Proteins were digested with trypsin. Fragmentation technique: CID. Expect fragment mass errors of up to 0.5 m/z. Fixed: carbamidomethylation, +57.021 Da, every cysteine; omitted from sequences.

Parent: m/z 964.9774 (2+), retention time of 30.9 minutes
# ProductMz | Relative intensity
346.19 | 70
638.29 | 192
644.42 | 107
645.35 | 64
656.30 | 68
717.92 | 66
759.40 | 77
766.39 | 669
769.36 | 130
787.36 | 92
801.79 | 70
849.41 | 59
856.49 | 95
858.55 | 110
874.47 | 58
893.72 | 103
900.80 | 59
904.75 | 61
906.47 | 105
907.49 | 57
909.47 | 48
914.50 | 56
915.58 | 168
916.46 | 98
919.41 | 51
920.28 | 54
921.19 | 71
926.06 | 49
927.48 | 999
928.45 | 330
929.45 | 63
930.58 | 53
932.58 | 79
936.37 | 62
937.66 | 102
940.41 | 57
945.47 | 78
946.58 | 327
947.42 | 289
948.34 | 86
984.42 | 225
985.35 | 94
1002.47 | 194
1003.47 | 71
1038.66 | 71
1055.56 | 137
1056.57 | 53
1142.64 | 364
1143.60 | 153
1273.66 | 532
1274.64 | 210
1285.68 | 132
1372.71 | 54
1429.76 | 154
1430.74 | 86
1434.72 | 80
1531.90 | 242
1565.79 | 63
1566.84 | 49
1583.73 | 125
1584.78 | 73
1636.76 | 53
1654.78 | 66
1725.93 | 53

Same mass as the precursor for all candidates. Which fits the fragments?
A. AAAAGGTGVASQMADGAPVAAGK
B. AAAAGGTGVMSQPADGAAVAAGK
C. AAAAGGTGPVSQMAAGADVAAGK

It is B, AAAAGGTGVMSQPADGAAVAAGK.

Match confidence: 0.99
Marked peaks: y4 (346.19), y8 (644.42), y11 (927.48), y12 (1055.56), y13 (1142.64), y14 (1273.66), y15 (1372.71), y16 (1429.76), y20++ (858.55), b9 (656.30), b10 (787.36), b11 (874.47), b12 (1002.47), b15 (1285.68), b19 (1583.73), b20 (1654.78), b21 (1725.93), y11-H2O (909.47), y12-NH3 (1038.66), y20-H2O++ (849.41), b9-H2O (638.29), b10-H2O (769.36), b11-H2O (856.49), b12-H2O (984.42), b19-H2O (1565.79), b20-H2O (1636.76), y11 M+1 (928.45), b12-H2O M+1 (985.35), b12 M+1 (1003.47), y12 M+1 (1056.57), y13 M+1 (1143.60), y14 M+1 (1274.64), y16 M+1 (1430.74), b19 M+1 (1584.78)